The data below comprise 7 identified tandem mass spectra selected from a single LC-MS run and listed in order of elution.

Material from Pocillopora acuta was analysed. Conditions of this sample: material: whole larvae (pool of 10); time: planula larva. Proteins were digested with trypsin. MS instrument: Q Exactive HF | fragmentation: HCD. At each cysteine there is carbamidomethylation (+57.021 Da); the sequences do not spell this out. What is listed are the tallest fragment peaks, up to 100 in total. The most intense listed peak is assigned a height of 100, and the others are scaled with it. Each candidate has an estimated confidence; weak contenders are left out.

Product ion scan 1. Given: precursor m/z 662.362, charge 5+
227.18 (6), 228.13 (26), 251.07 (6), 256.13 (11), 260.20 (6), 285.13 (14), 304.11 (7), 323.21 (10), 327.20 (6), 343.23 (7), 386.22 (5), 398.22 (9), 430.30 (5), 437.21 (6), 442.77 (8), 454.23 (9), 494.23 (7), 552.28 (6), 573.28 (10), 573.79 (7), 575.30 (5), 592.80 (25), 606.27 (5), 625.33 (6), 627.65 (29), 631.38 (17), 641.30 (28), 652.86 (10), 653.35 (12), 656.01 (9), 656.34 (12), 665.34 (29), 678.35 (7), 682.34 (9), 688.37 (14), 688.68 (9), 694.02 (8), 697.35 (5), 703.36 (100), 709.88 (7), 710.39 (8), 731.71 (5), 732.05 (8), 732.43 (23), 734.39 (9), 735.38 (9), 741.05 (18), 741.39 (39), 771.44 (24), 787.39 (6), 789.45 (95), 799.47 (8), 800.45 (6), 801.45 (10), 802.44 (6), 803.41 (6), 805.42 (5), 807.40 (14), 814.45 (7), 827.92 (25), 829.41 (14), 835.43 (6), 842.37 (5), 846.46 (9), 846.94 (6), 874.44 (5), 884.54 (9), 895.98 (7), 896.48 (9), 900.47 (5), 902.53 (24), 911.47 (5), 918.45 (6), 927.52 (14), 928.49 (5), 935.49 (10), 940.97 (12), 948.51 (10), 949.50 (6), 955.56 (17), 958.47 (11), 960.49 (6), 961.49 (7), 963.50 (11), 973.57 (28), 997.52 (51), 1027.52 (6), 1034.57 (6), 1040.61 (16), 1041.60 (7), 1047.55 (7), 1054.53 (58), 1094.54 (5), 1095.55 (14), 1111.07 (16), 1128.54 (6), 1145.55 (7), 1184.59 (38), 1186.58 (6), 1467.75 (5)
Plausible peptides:
1. AVEHGFPPKPSAIAHDPELNLLAIGTSNGLLK selected as M+1 (prob. 99%)
Calculated monoisotopic mass: 3305.7772 Da
Cleavages seen: 17 of 31
Observed mass: 3306.774 Da (M+1 peak)
Stretches of unproven order: A1-H4, P7-K9, P10-D16, P17-E18, S27-N28, L31-K32
Peaks accounted for:
* 227.18 = internal LL
* 228.13 = internal LN
* 256.13 = internal PSA
* 260.20 = y2+
* 323.21 = internal PPK
* 386.22 = y8-H2O++
* 430.30 = y4+
* 437.21 = b4+
* 442.77 = y9-H2O++
* 454.23 = internal PELN
* 494.23 = b5+
* 552.28 = b16+++
* 627.65 = b18+++
* 631.38 = y6+
* 641.30 = b6+
* 665.34 = b19+++
* 703.36 = b20+++
* 732.43 = y7+
* 741.05 = b21+++
* 741.39 = b21+++ iso1
* 771.44 = y8-H2O+
* 789.45 = y8+
* 802.44 = b23+++
* 827.92 = b16++
* 902.53 = y9+
* 940.97 = b18++
* 955.56 = y10-H2O+
* 963.50 = b9+
* 973.57 = y10+
* 997.52 = b19++
* 1054.53 = b20++
* 1111.07 = b21++
* 1467.75 = b29++

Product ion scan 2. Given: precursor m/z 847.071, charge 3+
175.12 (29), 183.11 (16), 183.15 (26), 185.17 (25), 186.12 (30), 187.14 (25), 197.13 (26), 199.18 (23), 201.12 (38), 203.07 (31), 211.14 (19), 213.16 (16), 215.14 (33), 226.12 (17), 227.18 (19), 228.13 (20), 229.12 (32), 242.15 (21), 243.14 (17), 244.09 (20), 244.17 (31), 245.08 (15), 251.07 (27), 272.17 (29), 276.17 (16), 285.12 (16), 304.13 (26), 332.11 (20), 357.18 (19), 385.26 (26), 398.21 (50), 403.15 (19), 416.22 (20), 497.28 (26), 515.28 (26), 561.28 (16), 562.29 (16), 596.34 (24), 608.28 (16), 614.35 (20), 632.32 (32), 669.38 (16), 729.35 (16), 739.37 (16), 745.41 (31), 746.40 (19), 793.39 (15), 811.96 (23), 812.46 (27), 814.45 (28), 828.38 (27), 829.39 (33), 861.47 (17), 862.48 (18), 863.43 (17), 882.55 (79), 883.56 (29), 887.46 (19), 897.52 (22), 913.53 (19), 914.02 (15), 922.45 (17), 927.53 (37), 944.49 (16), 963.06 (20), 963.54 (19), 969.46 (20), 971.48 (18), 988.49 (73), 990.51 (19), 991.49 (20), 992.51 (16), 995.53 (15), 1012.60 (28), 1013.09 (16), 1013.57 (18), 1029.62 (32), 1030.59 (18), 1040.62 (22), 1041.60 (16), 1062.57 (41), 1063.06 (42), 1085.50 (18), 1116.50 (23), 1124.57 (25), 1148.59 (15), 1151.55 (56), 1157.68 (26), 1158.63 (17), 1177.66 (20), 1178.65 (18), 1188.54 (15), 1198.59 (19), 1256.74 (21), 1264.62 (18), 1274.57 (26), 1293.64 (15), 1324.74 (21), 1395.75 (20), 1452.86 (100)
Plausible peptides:
1. FIHYAIQDYLSAFDDYANFKP selected as M+1 (prob. 90%)
Calculated monoisotopic mass: 2537.1903 Da
Cleavages seen: 9 of 20
Observed mass: 2538.191 Da (M+1 peak)
Stretches of unproven order: F1-Y4, Q7-D8, S11-A12, F13-D15, Y16-F19, K20-P21
Peaks accounted for:
* 244.17 = y2+
* 561.28 = b4+
* 562.29 = b4+ iso1
* 632.32 = b5+
* 739.37 = y6+
* 745.41 = b6+
* 988.49 = b8+
* 1116.50 = y9+
* 1151.55 = b9+
* 1264.62 = b10+
* 1274.57 = y11+

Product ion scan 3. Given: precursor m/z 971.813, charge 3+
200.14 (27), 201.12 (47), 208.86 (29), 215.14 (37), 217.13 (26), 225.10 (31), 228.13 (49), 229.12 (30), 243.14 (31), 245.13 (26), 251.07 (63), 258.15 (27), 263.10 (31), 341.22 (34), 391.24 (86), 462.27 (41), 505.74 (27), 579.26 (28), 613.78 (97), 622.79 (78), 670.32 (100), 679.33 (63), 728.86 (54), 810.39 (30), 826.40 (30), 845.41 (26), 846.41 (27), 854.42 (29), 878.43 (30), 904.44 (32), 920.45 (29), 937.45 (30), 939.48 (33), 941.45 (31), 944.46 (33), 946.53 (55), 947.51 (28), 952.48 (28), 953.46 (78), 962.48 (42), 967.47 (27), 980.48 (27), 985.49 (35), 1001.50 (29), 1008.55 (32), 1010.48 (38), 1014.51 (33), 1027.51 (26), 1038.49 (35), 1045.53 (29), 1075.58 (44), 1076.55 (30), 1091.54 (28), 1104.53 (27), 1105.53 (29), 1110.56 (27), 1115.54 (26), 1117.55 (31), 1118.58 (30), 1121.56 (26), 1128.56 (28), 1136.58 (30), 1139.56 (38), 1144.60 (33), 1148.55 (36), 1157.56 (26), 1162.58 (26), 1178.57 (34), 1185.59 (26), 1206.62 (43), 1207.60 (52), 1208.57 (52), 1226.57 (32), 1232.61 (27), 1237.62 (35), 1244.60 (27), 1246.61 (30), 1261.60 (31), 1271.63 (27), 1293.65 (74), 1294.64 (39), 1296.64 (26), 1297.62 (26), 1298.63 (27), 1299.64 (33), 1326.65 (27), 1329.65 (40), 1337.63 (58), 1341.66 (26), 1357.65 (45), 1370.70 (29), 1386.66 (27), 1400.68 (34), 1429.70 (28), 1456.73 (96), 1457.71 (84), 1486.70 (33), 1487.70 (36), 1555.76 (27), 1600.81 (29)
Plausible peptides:
1. SHQTGREDVFSLVYSMESGLGGLAPFK selected as M+1 (prob. 90%)
Calculated monoisotopic mass: 2911.4174 Da
Cleavages seen: 12 of 26
Protein match: Uncharacterized protein (pdam_00008000, A0A3M6U4M1)
Observed mass: 2912.417 Da (M+1 peak)
Stretches of unproven order: S1-H2, Q3-V9, S18-L23, P25-K27
Peaks accounted for:
* 225.10 = b2+
* 228.13 = internal GLG
* 258.15 = internal SGL
* 341.22 = internal LGGL
* 391.24 = y3+
* 462.27 = y4+
* 505.74 = b9++
* 579.26 = b10++
* 613.78 = b11-H2O++
* 622.79 = b11++
* 670.32 = b12-H2O++
* 679.33 = b12++
* 728.86 = b13++
* 810.39 = b14++
* 946.53 = y10+
* 1075.58 = y11+
* 1206.62 = y12+
* 1261.60 = b24++
* 1271.63 = y24-H2O++
* 1293.65 = y13+
* 1329.65 = a12+
* 1357.65 = b12+
* 1456.73 = b13+

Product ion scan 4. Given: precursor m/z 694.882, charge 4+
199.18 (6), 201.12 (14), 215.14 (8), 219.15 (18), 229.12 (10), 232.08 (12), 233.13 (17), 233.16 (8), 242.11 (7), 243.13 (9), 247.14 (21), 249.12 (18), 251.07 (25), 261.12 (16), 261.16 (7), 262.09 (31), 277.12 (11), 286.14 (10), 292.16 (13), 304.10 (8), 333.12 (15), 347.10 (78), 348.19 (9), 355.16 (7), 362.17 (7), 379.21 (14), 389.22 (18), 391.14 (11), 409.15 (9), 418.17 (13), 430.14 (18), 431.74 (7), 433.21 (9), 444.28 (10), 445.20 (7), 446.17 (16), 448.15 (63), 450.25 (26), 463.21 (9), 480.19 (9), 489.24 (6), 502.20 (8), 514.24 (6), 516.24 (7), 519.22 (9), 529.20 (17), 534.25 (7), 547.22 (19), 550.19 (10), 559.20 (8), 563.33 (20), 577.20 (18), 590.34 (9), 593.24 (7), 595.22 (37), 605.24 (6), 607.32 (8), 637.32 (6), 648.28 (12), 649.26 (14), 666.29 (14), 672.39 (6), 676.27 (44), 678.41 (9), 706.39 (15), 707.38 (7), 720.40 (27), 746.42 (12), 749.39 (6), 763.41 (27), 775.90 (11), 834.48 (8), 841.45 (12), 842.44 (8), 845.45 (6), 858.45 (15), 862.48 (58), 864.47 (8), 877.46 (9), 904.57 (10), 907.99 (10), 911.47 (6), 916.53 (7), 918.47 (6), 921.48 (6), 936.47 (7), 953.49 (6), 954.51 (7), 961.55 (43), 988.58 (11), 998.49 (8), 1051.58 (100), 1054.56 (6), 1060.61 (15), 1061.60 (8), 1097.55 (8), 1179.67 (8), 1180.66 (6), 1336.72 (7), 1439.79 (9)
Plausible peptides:
1. LLHDQVGVVVFEPYKPLFMLAFGR selected as M+1 (prob. 99%)
Calculated monoisotopic mass: 2774.4982 Da
Cleavages seen: 14 of 23
Protein match: Coatomer subunit alpha (PMEA_00034758, A0AAU9WA95)
Observed mass: 2775.499 Da (M+1 peak)
Stretches of unproven order: L1-Q5, F11-E12, P13-Y14, F18-M19, F22-R24
Peaks accounted for:
* 199.18 = a2+
* 379.21 = y3+
* 431.74 = b8++
* 450.25 = y4+
* 563.33 = y5+
* 590.34 = y10++
* 607.32 = b5+
* 706.39 = b6+
* 720.40 = y12++
* 763.41 = b7+
* 775.90 = y13-H2O++
* 834.48 = a8+
* 841.45 = y7+
* 845.45 = b8-NH3+
* 858.45 = y14++
* 862.48 = b8+
* 907.99 = y15++
* 954.51 = y8+
* 961.55 = b9+
* 1051.58 = y9+
* 1060.61 = b10+
* 1179.67 = y10+
* 1336.72 = b12+
* 1439.79 = y12+

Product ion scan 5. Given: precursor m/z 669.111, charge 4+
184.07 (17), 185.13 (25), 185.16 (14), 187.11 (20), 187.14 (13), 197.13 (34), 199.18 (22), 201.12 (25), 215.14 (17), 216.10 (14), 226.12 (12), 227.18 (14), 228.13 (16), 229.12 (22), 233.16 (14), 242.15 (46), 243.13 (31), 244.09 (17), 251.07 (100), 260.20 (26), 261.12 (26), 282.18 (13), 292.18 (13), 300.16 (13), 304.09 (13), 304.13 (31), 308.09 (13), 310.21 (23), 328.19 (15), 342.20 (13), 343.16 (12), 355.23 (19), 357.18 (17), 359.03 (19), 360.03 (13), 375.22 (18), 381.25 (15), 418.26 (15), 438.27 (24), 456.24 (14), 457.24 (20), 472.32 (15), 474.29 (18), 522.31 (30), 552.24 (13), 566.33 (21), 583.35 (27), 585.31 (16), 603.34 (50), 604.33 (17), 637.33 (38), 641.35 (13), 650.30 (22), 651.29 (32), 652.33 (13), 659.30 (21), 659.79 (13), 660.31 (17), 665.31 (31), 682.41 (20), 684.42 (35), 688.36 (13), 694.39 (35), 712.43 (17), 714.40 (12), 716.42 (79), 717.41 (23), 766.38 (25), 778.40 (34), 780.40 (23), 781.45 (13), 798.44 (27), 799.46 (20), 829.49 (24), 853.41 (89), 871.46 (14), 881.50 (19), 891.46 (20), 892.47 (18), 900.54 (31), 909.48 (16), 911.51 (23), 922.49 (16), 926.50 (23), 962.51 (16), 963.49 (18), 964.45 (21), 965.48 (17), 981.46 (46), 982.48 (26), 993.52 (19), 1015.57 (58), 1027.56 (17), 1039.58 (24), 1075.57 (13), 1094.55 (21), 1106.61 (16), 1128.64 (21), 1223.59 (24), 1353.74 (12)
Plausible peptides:
1. VAALLDVAQLQDVIEIQSEDTFVR selected as M+1 (prob. 98%)
Calculated monoisotopic mass: 2671.4069 Da
Cleavages seen: 12 of 23
Observed mass: 2672.415 Da (M+1 peak)
Stretches of unproven order: V1-A3, L5-D6, A8-Q9, L10-I14, T21-R24
Peaks accounted for:
* 242.15 = b3+
* 355.23 = b4+
* 522.31 = y4+
* 583.35 = b6+
* 637.33 = y5+
* 682.41 = b7+
* 766.38 = y6+
* 853.41 = y7+
* 881.50 = b9+
* 964.45 = y8-NH3+
* 981.46 = y8+
* 1094.55 = y9+
* 1223.59 = y10+

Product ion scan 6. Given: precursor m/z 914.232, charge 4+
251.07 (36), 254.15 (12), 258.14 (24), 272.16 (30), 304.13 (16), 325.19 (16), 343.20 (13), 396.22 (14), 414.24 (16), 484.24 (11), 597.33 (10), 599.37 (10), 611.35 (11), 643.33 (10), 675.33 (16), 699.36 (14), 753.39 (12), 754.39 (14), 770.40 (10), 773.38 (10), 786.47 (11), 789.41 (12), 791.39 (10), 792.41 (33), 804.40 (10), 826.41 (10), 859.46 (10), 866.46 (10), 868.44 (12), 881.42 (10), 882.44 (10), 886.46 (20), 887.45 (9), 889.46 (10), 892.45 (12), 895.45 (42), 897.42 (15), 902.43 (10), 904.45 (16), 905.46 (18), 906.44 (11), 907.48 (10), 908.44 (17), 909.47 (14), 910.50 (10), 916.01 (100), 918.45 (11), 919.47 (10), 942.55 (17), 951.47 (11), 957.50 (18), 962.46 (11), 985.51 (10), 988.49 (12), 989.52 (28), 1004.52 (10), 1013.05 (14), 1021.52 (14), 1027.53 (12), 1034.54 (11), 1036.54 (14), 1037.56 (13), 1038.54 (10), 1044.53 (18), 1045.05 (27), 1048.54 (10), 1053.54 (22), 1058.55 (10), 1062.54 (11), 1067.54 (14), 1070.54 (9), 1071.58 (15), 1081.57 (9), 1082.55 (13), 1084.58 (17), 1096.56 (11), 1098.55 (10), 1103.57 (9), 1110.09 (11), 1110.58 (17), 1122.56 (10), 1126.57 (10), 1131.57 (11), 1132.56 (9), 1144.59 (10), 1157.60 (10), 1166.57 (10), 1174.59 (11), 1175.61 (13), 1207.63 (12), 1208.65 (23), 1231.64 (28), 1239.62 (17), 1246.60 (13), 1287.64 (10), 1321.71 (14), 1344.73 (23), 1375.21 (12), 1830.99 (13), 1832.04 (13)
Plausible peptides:
1. SLAAAFETIGTLEEIQM[Oxidation]PQNGILHEGVAALAEALK selected as M+2 (prob. 90%)
Calculated monoisotopic mass: 3650.8866 Da
Cleavages seen: 13 of 34
Observed mass: 3652.899 Da (M+2 peak)
Stretches of unproven order: S1-A3, F6-T8, I9-T11, P18-L23, H24-E25, G26-V27, A28-K35
Peaks accounted for:
* 254.15 = b3-H2O+
* 272.16 = b3+
* 325.19 = b4-H2O+
* 343.20 = b4+
* 396.22 = b5-H2O+
* 414.24 = b5+
* 773.38 = b8-H2O+
* 786.47 = y8+
* 791.39 = b8+
* 886.46 = b9-H2O+
* 907.48 = y18-NH3++
* 909.47 = parent-NH3++++
* 916.01 = y18++
* 942.55 = y10+
* 989.52 = y19++
* 1044.53 = b11-H2O+
* 1045.05 = y20-NH3++
* 1053.54 = y20++
* 1062.54 = b11+
* 1110.09 = y21++
* 1157.60 = b12-H2O+
* 1175.61 = b12+
* 1208.65 = y12+
* 1830.99 = y18+

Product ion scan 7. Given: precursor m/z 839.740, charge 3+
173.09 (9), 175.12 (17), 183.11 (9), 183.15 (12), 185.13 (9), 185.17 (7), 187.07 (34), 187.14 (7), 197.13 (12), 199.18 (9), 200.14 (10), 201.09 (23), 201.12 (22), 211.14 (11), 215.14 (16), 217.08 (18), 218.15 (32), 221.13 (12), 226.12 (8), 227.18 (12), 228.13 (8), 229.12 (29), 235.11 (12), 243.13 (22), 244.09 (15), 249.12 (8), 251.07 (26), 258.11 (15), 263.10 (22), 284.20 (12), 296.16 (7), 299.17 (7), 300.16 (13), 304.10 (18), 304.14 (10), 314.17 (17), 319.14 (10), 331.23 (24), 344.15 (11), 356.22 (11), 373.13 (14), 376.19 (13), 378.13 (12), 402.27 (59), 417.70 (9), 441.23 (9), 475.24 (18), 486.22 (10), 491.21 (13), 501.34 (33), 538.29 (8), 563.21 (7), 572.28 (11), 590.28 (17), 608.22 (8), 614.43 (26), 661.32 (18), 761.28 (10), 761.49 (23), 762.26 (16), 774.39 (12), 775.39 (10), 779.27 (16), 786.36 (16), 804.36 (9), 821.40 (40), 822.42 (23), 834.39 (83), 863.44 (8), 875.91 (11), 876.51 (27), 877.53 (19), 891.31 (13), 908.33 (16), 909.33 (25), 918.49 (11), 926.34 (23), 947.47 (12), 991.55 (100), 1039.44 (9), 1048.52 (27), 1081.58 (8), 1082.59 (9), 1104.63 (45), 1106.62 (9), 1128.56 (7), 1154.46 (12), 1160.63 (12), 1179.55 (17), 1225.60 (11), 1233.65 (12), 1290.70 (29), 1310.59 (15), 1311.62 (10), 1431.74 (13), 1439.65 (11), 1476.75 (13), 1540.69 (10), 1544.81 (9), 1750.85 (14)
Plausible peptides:
1. FDTDENGFIDAGELDDFLVALAK selected as M+2 (prob. 99%)
Calculated monoisotopic mass: 2514.1802 Da
Cleavages seen: 16 of 22
Observed mass: 2516.198 Da (M+2 peak)
Stretches of unproven order: F1-D2, T3-E5, N6-G7, G12-E13, A22-K23
Peaks accounted for:
* 200.14 = y2-H2O+
* 201.12 = y2-NH3+
* 218.15 = y2+
* 235.11 = a2+
* 244.09 = internal DAG
* 258.11 = internal AGE
* 263.10 = b2+
* 284.20 = internal LVA
* 300.16 = internal IDA
* 319.14 = internal NGF
* 331.23 = y3+
* 344.15 = internal LDD
* 373.13 = internal DAGE
* 376.19 = internal FID
* 378.13 = internal DDF
* 402.27 = y4+
* 491.21 = internal LDDF
* 501.34 = y5+
* 608.22 = b5+
* 614.43 = y6+
* 761.28 = b7-H2O+
* 761.49 = y7+
* 762.26 = b7-NH3+
* 779.27 = b7+
* 876.51 = y8+
* 908.33 = b8-H2O+
* 909.33 = b8-NH3+
* 926.34 = b8+
* 991.55 = y9+
* 1039.44 = b9+
* 1104.63 = y10+
* 1154.46 = b10+
* 1290.70 = y12+
* 1476.75 = y14+